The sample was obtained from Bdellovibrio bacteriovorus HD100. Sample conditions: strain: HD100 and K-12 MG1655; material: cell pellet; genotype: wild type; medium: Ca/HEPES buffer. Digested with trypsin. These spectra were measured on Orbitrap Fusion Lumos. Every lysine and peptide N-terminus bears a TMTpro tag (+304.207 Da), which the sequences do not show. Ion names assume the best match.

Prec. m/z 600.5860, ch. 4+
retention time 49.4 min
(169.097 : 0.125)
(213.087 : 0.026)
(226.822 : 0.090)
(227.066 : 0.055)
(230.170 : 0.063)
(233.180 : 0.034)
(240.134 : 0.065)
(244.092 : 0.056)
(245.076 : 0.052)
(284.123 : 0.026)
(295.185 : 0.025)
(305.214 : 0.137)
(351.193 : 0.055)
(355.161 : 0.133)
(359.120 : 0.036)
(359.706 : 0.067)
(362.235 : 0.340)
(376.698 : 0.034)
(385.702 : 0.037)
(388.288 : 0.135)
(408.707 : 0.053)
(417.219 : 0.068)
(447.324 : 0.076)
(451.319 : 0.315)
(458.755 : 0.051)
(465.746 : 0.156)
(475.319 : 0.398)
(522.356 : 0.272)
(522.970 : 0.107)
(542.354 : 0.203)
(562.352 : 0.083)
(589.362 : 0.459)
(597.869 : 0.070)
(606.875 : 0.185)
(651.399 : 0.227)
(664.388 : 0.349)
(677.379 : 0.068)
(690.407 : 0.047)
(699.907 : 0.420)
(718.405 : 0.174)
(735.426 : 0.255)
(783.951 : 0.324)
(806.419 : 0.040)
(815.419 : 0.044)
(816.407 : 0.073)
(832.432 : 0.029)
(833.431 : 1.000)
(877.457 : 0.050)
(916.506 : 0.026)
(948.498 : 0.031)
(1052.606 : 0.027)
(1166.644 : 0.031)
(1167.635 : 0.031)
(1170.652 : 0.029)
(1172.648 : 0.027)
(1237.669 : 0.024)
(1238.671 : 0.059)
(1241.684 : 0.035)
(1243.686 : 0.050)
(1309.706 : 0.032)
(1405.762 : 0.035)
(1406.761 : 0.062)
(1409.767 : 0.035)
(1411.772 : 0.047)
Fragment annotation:
451.319,y1
522.356,y2
651.399,y3
542.354,y4++
606.875,y5++
664.388,y6++
699.907,y7++
735.426,y8++
783.951,y9++
522.970,y9+++
362.235,b1
475.319,b2
589.362,b3
718.405,b4
833.431,b5
597.869,y5-H2O++
815.419,b5-H2O
816.407,b5-NH3
447.324,a2
690.407,a4
169.097,PA internal
213.087,DP internal
227.066,ED-H2O internal
240.134,PAA internal
244.092,NE internal
245.076,ED internal
284.123,DPA internal
355.161,DPAA internal
359.120,NED internal
562.352,EK internal
677.379,DEK internal
806.419,DEKE internal
916.506,PAADEK internal
305.214,cleaved tag
Ranking:
1. GLNEDPAADEKEAK [0.99]
Calculated mass: 2398.3162 Da
Explained intensity: 81%
Cleavages seen: 13 of 13
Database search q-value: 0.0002
Organism: Bdellovibrio bacteriovorus
Observed mass: 2398.315 Da
Order taken from the database: none